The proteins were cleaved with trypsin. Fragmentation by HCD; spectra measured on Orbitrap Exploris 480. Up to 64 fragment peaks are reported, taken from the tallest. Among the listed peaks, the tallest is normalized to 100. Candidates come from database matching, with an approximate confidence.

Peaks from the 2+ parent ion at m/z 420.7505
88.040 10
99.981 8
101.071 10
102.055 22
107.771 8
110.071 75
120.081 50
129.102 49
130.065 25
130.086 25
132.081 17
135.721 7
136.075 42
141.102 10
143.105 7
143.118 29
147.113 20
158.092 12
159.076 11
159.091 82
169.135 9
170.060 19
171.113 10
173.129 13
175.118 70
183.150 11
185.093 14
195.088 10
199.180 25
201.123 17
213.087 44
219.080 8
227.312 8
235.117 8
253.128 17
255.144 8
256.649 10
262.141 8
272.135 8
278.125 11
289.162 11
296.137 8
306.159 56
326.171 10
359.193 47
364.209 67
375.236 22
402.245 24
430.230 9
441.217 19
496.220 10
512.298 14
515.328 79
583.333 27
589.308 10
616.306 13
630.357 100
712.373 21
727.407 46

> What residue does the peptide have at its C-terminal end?
Arginine (R).

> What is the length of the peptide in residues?
Residues: 7.

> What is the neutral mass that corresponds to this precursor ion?
Evaluating 2 × (m/z − 1.00728) gives 839.486 Da.

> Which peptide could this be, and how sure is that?
1. LPDLINR	99%

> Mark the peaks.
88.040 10 Imm-D
99.981 8 ?
101.071 10 ?
102.055 22 ?
107.771 8 ?
110.071 75 ?
120.081 50 ?
129.102 49 ?
130.065 25 ?
130.086 25 ?
132.081 17 ?
135.721 7 ?
136.075 42 ?
141.102 10 ?
143.105 7 ?
143.118 29 ?
147.113 20 ?
158.092 12 y1-NH3
159.076 11 ?
159.091 82 ?
169.135 9 ?
170.060 19 ?
171.113 10 ?
173.129 13 ?
175.118 70 y1
183.150 11 a2
185.093 14 ?
195.088 10 ?
199.180 25 ?
201.123 17 ?
213.087 44 ?
219.080 8 ?
227.312 8 ?
235.117 8 ?
253.128 17 ?
255.144 8 ?
256.649 10 ?
262.141 8 ?
272.135 8 y2-NH3
278.125 11 ?
289.162 11 y2
296.137 8 ?
306.159 56 ?
326.171 10 b3
359.193 47 ?
364.209 67 y6 2+
375.236 22 ?
402.245 24 y3
430.230 9 ?
441.217 19 ?
496.220 10 ?
512.298 14 ?
515.328 79 y4
583.333 27 ?
589.308 10 ?
616.306 13 ?
630.357 100 y5
712.373 21 ?
727.407 46 y6

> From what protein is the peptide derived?
tRNA-2-methylthio-N(6)-dimethylallyladenosine synthase (miaB, Q1LR87), residues 110 to 116.

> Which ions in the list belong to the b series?
b3.

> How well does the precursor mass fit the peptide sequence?
Since the calculated m/z is 420.7505, the error works out to -0.1 ppm.

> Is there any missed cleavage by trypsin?
No.